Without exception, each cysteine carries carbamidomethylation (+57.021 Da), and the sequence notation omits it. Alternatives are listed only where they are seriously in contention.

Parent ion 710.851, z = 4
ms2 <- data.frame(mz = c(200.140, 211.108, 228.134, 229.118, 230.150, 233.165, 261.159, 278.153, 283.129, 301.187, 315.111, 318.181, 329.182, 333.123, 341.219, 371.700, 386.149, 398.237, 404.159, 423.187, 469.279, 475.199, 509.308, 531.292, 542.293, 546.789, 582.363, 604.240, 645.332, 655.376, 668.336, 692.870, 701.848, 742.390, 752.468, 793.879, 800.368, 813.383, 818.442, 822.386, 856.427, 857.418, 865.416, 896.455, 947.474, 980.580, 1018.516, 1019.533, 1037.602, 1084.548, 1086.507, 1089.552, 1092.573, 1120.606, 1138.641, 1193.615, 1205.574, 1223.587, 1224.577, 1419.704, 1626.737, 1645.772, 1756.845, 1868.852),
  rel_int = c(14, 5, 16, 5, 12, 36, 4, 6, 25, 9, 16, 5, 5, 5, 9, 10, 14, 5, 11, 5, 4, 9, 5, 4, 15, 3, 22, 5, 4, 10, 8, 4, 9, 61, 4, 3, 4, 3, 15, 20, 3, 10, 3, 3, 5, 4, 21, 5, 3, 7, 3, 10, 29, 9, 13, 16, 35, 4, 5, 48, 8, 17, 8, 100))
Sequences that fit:
1) LDKDGLHYHMTFQGINLDPNGPVMK (confidence 0.90)
Modifications: none; Calculated mass: 2839.3786 Da; Share of listed intensity explained: 20%; Cleavages seen: 9 of 24; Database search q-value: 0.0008; Protein's organism: Nematostella vectensis; Observed mass: 2839.375 Da
Annotation: [(742.390, "y7+"), (822.386, "b14++"), (857.418, "y8+"), (371.700, "y7++"), (1626.737, "b14-NH3+"), (1756.845, "b15+"), (1084.548, "y10+"), (278.153, "y2+"), (211.108, "b2-H2O+"), (229.118, "b2+"), (531.292, "y5+"), (645.332, "y6+"), (1223.587, "b22-H2O++"), (793.879, "b13++"), (813.383, "b14-H2O++")]

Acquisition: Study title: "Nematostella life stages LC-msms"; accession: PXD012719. In terms of species, the sample is from Nematostella vectensis. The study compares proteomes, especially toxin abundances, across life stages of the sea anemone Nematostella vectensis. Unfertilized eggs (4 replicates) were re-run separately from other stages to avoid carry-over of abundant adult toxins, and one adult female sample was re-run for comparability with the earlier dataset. Enzyme: trypsin. Instrument = Q Exactive. Processing: isotope clusters collapsed and converted to charge 1; other peaks left as measured.